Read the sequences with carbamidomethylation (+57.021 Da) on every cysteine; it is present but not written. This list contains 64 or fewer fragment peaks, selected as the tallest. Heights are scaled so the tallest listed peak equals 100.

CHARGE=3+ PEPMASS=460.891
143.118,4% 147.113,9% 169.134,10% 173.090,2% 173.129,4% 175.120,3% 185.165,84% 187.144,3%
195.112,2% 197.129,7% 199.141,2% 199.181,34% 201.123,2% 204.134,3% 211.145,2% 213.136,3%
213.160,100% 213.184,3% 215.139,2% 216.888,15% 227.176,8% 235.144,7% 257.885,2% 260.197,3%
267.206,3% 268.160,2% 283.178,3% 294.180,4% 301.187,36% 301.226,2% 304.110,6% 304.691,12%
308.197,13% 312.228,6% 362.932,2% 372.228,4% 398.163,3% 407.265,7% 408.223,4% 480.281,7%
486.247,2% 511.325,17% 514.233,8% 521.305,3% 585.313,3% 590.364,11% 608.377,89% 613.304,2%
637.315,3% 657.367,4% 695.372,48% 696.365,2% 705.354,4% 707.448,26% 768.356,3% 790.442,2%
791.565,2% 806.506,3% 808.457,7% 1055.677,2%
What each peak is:
147.113 y1 +K
260.197 y2 +L
407.265 y3 +F
204.134 y3++
637.315 y5 +DD
768.356 y6 +M
514.233 b4
613.304 b5 +V
Best match: NRENVMDDFLK
Confidence: highly likely, 90%
Modified residues: none | Elemental formula: C58H93N17O20S | Monoisotopic mass: 1379.6503 Da | Backbone bonds with an ion: 6 of 10 | Protein's organism: Bos taurus | Measured neutral mass: 1379.651 Da
Probably co-isolated: IVVPPLPGK [z=2] - b2 213.160, y3 301.187, b3 312.228, y5 511.325, y6 608.377, y7 707.448, y8 806.506

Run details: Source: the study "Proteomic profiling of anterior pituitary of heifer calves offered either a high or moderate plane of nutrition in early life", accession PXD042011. Sample source (organism): Bos taurus. The sample: material: anterior pituitary; time: 21 weeks of age. Proteins were cut into peptides with trypsin. The spectra come from Q Exactive HF, and fragmentation was by HCD.